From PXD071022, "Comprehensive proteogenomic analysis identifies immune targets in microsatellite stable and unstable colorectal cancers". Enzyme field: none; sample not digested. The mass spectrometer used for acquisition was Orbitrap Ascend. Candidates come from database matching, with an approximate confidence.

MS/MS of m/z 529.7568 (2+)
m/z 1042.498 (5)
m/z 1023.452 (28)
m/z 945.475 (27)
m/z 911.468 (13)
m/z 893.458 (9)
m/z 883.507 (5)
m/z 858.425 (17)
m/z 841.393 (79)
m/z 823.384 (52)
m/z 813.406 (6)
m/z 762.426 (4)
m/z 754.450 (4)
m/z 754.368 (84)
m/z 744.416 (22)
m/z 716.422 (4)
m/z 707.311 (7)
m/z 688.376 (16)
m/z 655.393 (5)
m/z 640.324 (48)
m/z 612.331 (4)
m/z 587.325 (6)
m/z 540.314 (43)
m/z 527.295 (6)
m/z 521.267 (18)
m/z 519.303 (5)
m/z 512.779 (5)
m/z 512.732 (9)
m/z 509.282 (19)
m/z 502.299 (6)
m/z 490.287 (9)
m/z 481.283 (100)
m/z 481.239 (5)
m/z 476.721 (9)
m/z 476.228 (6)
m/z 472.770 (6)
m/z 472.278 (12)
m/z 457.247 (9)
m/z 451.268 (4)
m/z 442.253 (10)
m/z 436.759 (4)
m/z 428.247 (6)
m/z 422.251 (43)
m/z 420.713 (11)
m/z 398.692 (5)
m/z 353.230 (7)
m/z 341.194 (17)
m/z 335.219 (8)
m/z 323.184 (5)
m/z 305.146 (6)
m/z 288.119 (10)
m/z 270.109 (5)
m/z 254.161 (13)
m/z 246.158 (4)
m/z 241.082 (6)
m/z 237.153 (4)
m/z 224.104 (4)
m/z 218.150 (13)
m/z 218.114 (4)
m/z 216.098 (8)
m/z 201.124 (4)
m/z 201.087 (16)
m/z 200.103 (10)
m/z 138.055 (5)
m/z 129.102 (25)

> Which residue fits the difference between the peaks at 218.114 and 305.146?
gap=87.032; residue=serine (S); residue mass=87.032

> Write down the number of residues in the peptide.
Length: 10 residues.

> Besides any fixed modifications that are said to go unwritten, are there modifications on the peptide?
No.

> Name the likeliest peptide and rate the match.
SPRPAMNSQA (0.99)

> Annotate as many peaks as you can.
* 754.37 = b7
* 841.39 = b8
* 823.38 = b8-18
* 640.32 = b6
* 422.25 = internal PRPA
* 509.28 = b5
* 341.19 = b3
* 201.09 = y2-17
* 288.12 = y3-17
* 200.10 = y2-18
* 476.72 = b9-17^2
* 813.41 = a8
* 305.15 = y3
* 476.23 = b9-18^2
* 323.18 = b3-18
* 612.33 = a6
* 218.11 = y2

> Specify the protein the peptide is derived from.
Probable JmjC domain-containing histone demethylation protein 2C (JMJD1C, Q15652), residues 284 to 293.

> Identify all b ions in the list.
b3, b5, b6, b7 and b8.

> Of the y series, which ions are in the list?
y2 and y3.

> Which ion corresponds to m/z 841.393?
m/z 841.393 is b8: the first 8 residues (SPRPAMNS), charge 1+.